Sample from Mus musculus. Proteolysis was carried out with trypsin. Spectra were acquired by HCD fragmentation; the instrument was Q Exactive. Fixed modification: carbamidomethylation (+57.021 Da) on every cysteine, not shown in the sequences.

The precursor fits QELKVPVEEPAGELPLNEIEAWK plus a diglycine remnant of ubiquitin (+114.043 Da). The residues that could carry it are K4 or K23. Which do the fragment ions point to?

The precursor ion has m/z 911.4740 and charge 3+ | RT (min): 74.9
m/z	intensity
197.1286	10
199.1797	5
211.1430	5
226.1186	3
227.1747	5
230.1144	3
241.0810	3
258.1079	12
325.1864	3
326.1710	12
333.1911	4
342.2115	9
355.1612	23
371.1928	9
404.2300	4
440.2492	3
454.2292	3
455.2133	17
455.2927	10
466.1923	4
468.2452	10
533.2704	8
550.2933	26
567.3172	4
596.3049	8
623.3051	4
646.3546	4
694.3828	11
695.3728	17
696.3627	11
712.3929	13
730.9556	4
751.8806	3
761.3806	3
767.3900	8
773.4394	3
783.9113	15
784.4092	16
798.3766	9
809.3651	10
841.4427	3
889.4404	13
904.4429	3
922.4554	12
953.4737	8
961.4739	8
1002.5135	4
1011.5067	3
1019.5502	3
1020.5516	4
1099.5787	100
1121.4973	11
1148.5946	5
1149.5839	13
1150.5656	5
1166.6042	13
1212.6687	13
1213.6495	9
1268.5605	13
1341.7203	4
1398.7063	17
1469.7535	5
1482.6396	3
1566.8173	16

Agreement with y9++ at 550.2933, y14++ at 783.9113 and y14 at 1566.8173 is found for K4 but not for K23. The modified site is K4, giving QELK(+114.04)VPVEEPAGELPLNEIEAWK.

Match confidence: 99%
Peak labels: {"y2": 333.1911, "y3": 404.2300, "y4": 533.2704, "y5": 646.3546, "y7": 889.4404, "y8": 1002.5135, "y9": 1099.5787, "y9++": 550.2933, "y10": 1212.6687, "y13": 1469.7535, "y14": 1566.8173, "y14++": 783.9113, "b2": 258.1079, "b3": 371.1928, "b5": 712.3929, "b9": 1166.6042, "b12++": 696.3627, "y16-NH3++": 904.4429, "y17-H2O++": 953.4737, "b2-NH3": 241.0810, "b4-NH3": 596.3049, "b5-H2O": 694.3828, "b5-NH3": 695.3728, "b8-H2O": 1019.5502, "b9-H2O": 1148.5946, "b9-NH3": 1149.5839, "b13-H2O++": 751.8806, "a2": 230.1144, "VP internal": 197.1286, "LP internal": 211.1430, "PAG internal": 226.1186, "PLN internal": 325.1864, "PVE internal": 326.1710, "K(+114.04)V internal": 342.2115, "EPAG internal": 355.1612, "PLNE internal": 454.2292, "PVEE internal": 455.2133, "PAGEL internal": 468.2452, "PLNEI internal": 567.3172, "PVEEPA internal": 623.3051, "y14++ iso1": 784.4092, "b8-H2O iso1": 1020.5516}